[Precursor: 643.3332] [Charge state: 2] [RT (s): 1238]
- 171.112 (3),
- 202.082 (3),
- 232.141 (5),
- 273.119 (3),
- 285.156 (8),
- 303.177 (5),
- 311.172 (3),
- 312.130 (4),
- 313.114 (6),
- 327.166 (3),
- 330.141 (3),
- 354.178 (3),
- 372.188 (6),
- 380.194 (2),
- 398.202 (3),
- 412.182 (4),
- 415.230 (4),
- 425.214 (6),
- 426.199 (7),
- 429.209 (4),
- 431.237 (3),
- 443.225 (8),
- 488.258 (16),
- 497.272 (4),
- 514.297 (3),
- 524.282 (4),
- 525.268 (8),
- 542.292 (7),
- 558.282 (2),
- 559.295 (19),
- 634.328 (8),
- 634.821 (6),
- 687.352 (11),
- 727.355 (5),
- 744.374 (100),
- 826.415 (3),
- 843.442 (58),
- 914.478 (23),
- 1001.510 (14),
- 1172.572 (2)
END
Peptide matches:
  LGNSAVGQAGQAGR (65%)
  IGNSAVGQAGQAGR (35%)
Fragment assignments under the best match: 171.112 -> b2, 202.082 -> NS internal, 232.141 -> y2, 273.119 -> NSA internal, 285.156 -> b3, 303.177 -> y3, 330.141 -> GNSA internal, 354.178 -> b4-H2O, 372.188 -> b4, 415.230 -> a5, 425.214 -> b5-H2O, 426.199 -> b5-NH3, 431.237 -> y4, 443.225 -> b5, 488.258 -> y5, 514.297 -> a6, 524.282 -> b6-H2O, 525.268 -> b6-NH3, 542.292 -> b6, 558.282 -> y12++, 559.295 -> y6, 634.328 -> p-H2O++, 634.821 -> p-NH3++, 687.352 -> y7, 744.374 -> y8, 826.415 -> y9-NH3, 843.442 -> y9, 914.478 -> y10, 1001.510 -> y11, 1172.572 -> y13

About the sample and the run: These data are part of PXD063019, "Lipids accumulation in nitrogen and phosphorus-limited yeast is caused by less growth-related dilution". Organisms in this study: Yarrowia lipolytica and Rhodotorula toruloides. Recorded for this sample: strain: IFO0880; material: cells; method: label-free data-dependent acquisition, Orbitrap Fusion Lumos. The digesting enzyme was trypsin. Fragmented using HCD.